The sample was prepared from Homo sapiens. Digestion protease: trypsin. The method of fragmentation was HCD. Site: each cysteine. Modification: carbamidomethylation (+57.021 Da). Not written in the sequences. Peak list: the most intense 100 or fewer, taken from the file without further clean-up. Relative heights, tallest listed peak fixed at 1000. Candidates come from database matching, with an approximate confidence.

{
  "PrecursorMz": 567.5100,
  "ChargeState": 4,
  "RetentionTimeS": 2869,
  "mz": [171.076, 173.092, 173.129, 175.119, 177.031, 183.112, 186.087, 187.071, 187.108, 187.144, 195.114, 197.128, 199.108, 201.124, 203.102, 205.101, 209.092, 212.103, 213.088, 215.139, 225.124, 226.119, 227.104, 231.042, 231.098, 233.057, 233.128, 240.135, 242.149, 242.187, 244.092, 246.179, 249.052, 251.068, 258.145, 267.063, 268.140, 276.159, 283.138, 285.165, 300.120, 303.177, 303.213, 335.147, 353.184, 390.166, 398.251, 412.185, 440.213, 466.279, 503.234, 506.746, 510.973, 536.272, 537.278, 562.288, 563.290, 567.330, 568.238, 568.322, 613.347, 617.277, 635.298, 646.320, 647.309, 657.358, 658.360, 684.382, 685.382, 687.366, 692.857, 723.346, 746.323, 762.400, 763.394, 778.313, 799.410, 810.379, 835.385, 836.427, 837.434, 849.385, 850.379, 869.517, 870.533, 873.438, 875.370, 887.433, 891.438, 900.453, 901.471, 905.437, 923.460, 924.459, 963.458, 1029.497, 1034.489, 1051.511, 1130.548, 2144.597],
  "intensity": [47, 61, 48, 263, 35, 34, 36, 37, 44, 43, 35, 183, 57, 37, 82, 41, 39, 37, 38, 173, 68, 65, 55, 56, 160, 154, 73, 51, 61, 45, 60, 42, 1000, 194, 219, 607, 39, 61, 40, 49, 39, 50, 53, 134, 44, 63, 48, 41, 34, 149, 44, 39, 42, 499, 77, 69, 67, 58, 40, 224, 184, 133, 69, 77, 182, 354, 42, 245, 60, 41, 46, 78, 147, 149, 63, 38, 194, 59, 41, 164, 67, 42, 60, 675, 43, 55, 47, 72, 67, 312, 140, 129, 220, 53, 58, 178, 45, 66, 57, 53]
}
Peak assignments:
175.12,y1
303.21,y2
466.28,y3
613.35,y4
684.38,y5
799.41,y6
900.45,y7
1029.50,y8
1130.55,y9
212.10,b7³⁺
506.75,y8-NH3²⁺
335.15,b3-NH3
503.23,b5-NH3
617.28,b7-NH3
746.32,b8-NH3
875.37,b9-NH3
186.09,internal-AGG
226.12,internal-PAG
244.09,internal-GGE
283.14,internal-PAGG
412.19,internal-PAGGE
685.38,y5+i
Putative peptide: R[+0.9840]GHPAGGEENMTETDAFYKR (95%)
Modified residues: citrullination on R1; Formula: C95H143N29O34S; Calculated monoisotopic mass: 2266.0073 Da; Share of listed intensity explained: 23%; Bonds covered: 10 of 19; Observed mass: 2266.011 Da; Residues whose order the peaks leave open: R1-G7, E8-M11